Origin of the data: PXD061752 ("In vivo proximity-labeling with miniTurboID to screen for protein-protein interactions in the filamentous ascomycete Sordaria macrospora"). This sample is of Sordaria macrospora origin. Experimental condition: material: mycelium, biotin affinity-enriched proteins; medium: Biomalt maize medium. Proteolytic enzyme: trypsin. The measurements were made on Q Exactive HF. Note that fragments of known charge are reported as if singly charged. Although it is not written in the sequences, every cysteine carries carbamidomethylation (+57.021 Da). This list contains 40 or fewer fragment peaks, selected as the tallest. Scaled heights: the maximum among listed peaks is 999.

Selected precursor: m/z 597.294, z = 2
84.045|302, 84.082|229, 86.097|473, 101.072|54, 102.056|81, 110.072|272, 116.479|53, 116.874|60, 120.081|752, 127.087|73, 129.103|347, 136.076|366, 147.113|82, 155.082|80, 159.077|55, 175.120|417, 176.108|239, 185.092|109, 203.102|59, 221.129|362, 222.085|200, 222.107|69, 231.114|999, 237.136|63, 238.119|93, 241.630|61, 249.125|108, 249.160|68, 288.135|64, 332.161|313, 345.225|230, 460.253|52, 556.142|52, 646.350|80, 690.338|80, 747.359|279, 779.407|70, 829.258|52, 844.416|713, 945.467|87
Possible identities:
  FTTPGTEDAVR	confident
Formula: C51H80N14O19
Calculated monoisotopic mass: 1192.5724 Da
Cleavages seen: 7 of 10
Observed mass: 1192.573 Da
Residues whose order the peaks leave open: F1-T2, T6-E7, A9-V10
Peak assignments: 84.045 -> imm E-H2O | 102.056 -> imm E | 120.081 -> imm F | 127.087 -> internal-PG-CO | 155.082 -> internal-PG | 159.077 -> internal-GT | 175.120 -> y(1) | 185.092 -> internal-TT-H2O | 203.102 -> internal-TT | 221.129 -> a(2) | 231.114 -> b(2)-H2O | 249.125 -> b(2) | 332.161 -> b(3)-H2O | 345.225 -> y(3) | 460.253 -> y(4) | 690.338 -> y(6) | 747.359 -> y(7) | 844.416 -> y(8) | 945.467 -> y(9)